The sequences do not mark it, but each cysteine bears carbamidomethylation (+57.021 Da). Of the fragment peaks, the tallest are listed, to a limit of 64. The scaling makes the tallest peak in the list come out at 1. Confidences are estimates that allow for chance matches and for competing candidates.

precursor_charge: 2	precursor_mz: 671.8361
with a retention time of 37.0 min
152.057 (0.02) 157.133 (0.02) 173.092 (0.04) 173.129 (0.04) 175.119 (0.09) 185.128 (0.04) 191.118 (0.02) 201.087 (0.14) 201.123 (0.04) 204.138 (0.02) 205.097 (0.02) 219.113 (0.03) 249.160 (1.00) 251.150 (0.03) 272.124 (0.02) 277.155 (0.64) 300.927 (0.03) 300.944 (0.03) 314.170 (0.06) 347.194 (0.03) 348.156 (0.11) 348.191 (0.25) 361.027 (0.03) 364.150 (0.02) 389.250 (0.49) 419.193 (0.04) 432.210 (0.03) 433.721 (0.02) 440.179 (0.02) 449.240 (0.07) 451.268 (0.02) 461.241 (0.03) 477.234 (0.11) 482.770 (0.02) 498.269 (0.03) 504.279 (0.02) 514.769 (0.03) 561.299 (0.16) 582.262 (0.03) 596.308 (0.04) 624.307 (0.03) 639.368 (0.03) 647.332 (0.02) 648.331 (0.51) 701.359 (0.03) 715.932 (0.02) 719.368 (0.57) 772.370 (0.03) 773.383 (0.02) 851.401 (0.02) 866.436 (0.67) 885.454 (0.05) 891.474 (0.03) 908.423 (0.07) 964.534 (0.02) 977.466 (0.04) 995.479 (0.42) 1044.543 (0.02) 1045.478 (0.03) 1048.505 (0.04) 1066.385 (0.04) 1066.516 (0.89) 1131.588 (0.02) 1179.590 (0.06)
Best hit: YLAEFASGDK[+86.0368]R
Assignment confidence: 90%
Could also be: none close
Formula: C60H91N15O20 | Theoretical neutral mass: 1341.6565 Da | Intensity explained: 88% | Backbone bonds with an ion: 10 of 10 | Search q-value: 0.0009 | Observed mass: 1341.658 Da | Order not fixed by the main ion series: none
Peak labels: 157.133 -> internal LA-CO, 173.092 -> internal AE-CO, 175.119 -> y(1), 185.128 -> internal LA, 191.118 -> internal FA-CO, 201.087 -> internal AE, 219.113 -> internal FA, 249.160 -> a(2), 277.155 -> b(2), 314.170 -> internal LAE, 348.156 -> internal AEF, 348.191 -> b(3), 389.250 -> y(2), 419.193 -> internal AEFA, 433.721 -> y(7)^2+, 449.240 -> a(4), 461.241 -> internal LAEF, 477.234 -> b(4), 504.279 -> y(3), 561.299 -> y(4), 596.308 -> a(5), 624.307 -> b(5), 648.331 -> y(5), 701.359 -> y(6)-H2O, 719.368 -> y(6), 866.436 -> y(7), 977.466 -> y(8)-H2O, 995.479 -> y(8), 1048.505 -> y(9)-H2O, 1066.516 -> y(9), 1179.590 -> y(10)

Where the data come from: Experimental condition: organism: Botrytis cinerea; strain: B05.10; material: mycelium; genotype: wild type; medium: YEPD; extract: anti-lactyllysine enriched tryptic peptides. Protein cleavage by trypsin. Spectra were recorded on Q Exactive HF using HCD fragmentation.